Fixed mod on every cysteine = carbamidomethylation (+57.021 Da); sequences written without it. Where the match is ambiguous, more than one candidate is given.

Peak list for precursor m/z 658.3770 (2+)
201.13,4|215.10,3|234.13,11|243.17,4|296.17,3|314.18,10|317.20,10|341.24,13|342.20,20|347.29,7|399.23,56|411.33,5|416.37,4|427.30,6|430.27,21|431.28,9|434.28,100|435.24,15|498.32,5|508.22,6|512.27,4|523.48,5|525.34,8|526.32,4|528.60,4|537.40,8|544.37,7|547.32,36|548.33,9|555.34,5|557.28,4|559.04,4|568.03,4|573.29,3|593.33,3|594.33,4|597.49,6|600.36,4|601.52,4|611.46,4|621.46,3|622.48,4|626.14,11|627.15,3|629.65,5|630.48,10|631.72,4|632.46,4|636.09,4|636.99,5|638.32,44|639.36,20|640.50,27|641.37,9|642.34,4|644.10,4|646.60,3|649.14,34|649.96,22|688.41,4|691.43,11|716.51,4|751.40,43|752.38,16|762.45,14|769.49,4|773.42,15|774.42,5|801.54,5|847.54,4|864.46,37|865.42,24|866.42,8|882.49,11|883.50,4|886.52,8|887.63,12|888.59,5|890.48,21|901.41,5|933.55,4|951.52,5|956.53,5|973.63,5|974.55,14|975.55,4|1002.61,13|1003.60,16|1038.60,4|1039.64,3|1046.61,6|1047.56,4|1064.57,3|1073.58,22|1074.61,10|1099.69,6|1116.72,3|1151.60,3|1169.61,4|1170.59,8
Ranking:
- ELADNLLISLSK (prob. 99%)
Mods: none | Error: -0.0 ppm | Cleavage: one end was not made by the enzyme
Ion assignments: 234.13 y2 | 347.29 y3 | 434.28 y4 | 547.32 y5 | 773.42 y7 | 887.63 y8 | 1002.61 y9 | 1073.58 y10 | 537.40 y10 2+ | 243.17 b2 | 314.18 b3 | 769.49 b7 | 882.49 b8 | 1169.61 b11 | 296.17 b3-H2O | 638.32 b6-H2O | 751.40 b7-H2O | 864.46 b8-H2O | 951.52 b9-H2O | 1064.57 b10-H2O | 1151.60 b11-H2O | 215.10 a2 | 649.14 p-H2O 2+ | 435.24 y4 isotope | 548.33 y5 isotope | 639.36 b6-H2O isotope | 774.42 y7 isotope | 883.50 b8 isotope | 888.59 y8 isotope | 1074.61 y10 isotope

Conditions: Sample conditions: run type: standard; material: synthetic tryptic peptide pool. For these measurements the instrument was Orbitrap Fusion ETD and fragmentation was done by CID. The fragment scans are low resolution (about ±0.5 m/z). No biological sample was used; the peptides were synthesised.